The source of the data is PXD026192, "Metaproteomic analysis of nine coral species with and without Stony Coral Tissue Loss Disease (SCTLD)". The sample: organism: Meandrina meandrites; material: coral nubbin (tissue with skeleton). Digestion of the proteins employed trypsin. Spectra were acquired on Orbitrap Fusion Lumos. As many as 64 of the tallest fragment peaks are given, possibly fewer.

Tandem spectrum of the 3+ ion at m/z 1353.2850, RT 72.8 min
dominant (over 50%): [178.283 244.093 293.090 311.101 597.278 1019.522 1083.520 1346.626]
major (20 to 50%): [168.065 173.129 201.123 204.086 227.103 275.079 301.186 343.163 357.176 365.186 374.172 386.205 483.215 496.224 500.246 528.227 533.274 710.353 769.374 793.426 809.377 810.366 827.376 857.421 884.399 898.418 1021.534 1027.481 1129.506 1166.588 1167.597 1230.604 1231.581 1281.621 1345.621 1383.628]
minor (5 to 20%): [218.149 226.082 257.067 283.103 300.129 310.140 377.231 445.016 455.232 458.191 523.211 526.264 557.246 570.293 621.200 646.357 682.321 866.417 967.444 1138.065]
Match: SLGQNPTEAELQDMINEVDADGNGTIDFPEFLTMM[Oxidation]AK
Confidence in the match: 85%
Mods: oxidation on M35 | Monoisotopic mass: 4056.8279 Da | Precursor mass error: +1.3 ppm | Backbone bonds with an ion: 16 of 36 | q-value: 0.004
Explained peaks:
mz,ion
173.129,a2
201.123,b2
218.149,y2
244.093,int(ADG)
300.129,int(GQN)
301.186,y3-CH4SO
343.163,int(NEV)
357.176,int(LQD)
365.186,y3
374.172,int(FPE)
386.205,b4
458.191,int(NEVD)
483.215,b5-NH3
496.224,y4
500.246,b5
528.227,int(PTEAE)
533.274,y5-CH4SO
597.278,y5
646.357,y6-CH4SO
710.353,y6
793.426,y7-CH4SO
809.377,b8-H2O
810.366,b8-NH3
827.376,b8
857.421,y7
898.418,b9
1019.522,y9-CH4SO
1027.481,b10
1083.520,y9
1166.588,y10-CH4SO
1167.597,y10-CH4SO M+1
1230.604,y10
1281.621,y11-CH4SO
1345.621,y11
1346.626,y11 M+1
1383.628,b13